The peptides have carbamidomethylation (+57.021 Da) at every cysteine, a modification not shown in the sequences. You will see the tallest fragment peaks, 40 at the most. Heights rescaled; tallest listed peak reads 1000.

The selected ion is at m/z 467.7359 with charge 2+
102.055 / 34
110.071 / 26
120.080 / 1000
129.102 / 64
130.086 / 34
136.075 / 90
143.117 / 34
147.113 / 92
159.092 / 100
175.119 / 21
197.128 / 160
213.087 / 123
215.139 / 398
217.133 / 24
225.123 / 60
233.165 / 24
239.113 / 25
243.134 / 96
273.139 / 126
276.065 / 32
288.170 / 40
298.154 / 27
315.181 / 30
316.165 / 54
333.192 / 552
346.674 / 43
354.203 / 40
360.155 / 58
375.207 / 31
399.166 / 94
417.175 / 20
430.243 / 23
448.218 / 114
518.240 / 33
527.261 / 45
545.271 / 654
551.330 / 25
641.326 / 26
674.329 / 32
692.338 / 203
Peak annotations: {"102.055": "a1", "120.080": "Imm-F", "129.102": "y1-18", "130.086": "y1-17", "147.113": "y1", "159.092": "Imm-W", "213.087": "internal-PD", "215.139": "a2", "225.123": "b2-18", "243.134": "b2", "273.139": "y4^2+", "315.181": "y2-18", "316.165": "y2-17", "333.192": "y2", "346.674": "y5^2+", "360.155": "internal-FPD", "399.166": "internal-PDW", "448.218": "y3", "527.261": "y4-18", "545.271": "y4", "674.329": "y5-18", "692.338": "y5"}
Putative peptide: ELFPDWK 0.99
Modified residues: none
Elemental formula: C46H63N9O12
Intensity explained: 85%
Cleavages seen: 5 of 6
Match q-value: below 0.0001
Protein match: Electron transfer flavoprotein-ubiquinone oxidoreductase, mitochondrial (ETFDH, Q16134)
Species: Homo sapiens
Observed mass: 933.457 Da

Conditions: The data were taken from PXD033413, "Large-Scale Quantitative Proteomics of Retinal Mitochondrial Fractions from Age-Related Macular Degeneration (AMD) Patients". Derived from Homo sapiens. Label-free quantitative proteomics of organelle (mitochondria)-enriched fractions of retinal pigment epithelium from human donor eyes, comparing donors without AMD (Minnesota Grading System stage 1) with donors with early AMD (stage 2). The aim is to find dysregulation of the RPE mitochondrial proteome during the transition from healthy aging to early AMD. Conditions of this sample: material: retinal pigment epithelium, organelle-enriched fraction; clinical group: early AMD (Minnesota Grading System stage 2). The peptides come from proteins digested with trypsin. The spectra were recorded on Orbitrap Fusion Lumos.